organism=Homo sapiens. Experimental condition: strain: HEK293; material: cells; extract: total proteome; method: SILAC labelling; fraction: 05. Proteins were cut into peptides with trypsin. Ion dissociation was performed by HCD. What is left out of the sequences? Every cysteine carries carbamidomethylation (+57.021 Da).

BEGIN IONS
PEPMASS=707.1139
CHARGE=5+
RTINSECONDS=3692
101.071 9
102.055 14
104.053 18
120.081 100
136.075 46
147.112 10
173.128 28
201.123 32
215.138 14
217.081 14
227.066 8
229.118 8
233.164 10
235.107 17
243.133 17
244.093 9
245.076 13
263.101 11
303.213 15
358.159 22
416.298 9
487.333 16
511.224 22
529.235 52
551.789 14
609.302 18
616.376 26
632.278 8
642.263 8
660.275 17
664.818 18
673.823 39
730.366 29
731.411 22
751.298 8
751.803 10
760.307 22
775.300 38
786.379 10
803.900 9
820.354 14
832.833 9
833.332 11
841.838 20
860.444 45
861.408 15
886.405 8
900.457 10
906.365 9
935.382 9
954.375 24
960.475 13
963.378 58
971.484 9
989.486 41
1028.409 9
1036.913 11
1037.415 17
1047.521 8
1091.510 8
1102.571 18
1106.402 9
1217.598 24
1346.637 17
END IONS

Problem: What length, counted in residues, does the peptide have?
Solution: Number of residues: 28.

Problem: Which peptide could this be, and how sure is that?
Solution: ERENMDTDDERQYQDFLEDLEEDEAIRK (confidence 0.99)

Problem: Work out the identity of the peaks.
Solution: 120.081 [imm. F], 963.378 [b15^2], 529.235 [b4], 136.075 [imm. Y], 860.444 [y7], 989.486 [y8], 673.823 [y11^2], 775.300 [b6], 201.123 [internal DL-28], 730.366 [y12^2], 616.376 [y5], 954.375 [b15-18^2], 1217.598 [y10], 511.224 [b4-18], 760.307 [b12^2], 358.159 [internal LED], 841.838 [b13^2], 1102.571 [y9], 664.818 [y11-18^2], 609.302 [y10^2], 104.053 [imm. M], 1346.637 [y11], 243.133 [internal LE], 1037.415 [b16^2+i], 235.107 [internal DF-28], 660.275 [b5], 487.333 [y4], 861.408 [y14^2], 303.213 [y2], 551.789 [y9^2], 217.081 [internal DT], 215.138 [internal LE-28], 102.055 [a1], 245.076 [internal DE], 1036.913 [b16^2], 263.101 [internal DF], 833.332 [b13-18^2+i], 751.803 [b12-18^2+i], 147.112 [y1], 101.071 [imm. Q], 832.833 [b13-18^2], 244.093 [internal EN], 971.484 [y8-18], 1028.409 [b16-17^2], 1106.402 [b9], 803.900 [y13^2], 416.298 [y3], 229.118 [internal DL], 227.066 [internal DE-18], 642.263 [b5-18], 632.278 [a5], 751.298 [b12-18^2]

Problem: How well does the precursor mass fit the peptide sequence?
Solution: Compared with the calculated m/z (707.1149), the error amounts to -1.4 ppm.

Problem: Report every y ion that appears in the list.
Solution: y1, y2, y3, y4, y5, y7, y8, y9, y10, y11, y12, y13 and y14.

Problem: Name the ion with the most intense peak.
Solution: The peak at m/z 120.081 is the ion imm. F, which here means the immonium ion of phenylalanine.